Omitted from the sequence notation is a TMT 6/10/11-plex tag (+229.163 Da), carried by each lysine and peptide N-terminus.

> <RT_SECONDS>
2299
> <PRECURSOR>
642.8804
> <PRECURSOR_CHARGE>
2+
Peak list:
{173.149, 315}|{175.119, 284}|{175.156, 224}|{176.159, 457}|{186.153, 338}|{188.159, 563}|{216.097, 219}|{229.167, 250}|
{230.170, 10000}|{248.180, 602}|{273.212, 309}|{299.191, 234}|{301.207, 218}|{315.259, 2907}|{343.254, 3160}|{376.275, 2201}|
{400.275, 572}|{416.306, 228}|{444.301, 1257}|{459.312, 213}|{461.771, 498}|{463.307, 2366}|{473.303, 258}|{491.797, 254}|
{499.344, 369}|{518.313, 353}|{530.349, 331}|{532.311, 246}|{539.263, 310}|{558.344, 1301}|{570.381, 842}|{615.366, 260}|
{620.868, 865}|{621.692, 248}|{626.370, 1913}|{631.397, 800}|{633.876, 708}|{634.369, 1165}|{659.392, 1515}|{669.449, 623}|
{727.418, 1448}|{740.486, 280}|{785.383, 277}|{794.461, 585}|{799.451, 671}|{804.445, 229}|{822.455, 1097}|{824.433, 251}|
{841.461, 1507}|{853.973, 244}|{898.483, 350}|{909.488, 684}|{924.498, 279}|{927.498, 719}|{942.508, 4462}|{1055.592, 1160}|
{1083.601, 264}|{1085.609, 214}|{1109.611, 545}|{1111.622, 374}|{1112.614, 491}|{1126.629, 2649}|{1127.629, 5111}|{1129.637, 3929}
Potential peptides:
* ITNTYSK - near certain, 99%
Mods: only the fixed ones
Chemical formula: C52[13C]8H99N11[15N]2O17
Theoretical neutral mass: 1283.7491 Da
Precursor mass error: -2.2 ppm
Bonds covered: 6 of 6
Measured neutral mass: 1283.746 Da
Order not fixed by the main ion series: none
What each peak is:
| m/z | ion |
|---|---|
| 216.097 | internal TN |
| 230.170 | cleaved tag |
| 315.259 | a1 |
| 343.254 | b1 |
| 376.275 | y1 |
| 416.306 | a2 |
| 444.301 | b2 |
| 463.307 | y2 |
| 530.349 | a3 |
| 558.344 | b3 |
| 626.370 | y3 |
| 631.397 | a4 |
| 633.876 | p-18(2+) |
| 634.369 | p-17(2+) |
| 659.392 | b4 |
| 727.418 | y4 |
| 794.461 | a5 |
| 804.445 | b5-18 |
| 822.455 | b5 |
| 824.433 | y5-17 |
| 841.461 | y5 |
| 909.488 | b6 |
| 924.498 | y6-18 |
| 942.508 | y6 |

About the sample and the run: The sample comes from Drosophila melanogaster. The enzyme used for digestion was trypsin. Data were collected with HCD fragmentation on Orbitrap Fusion.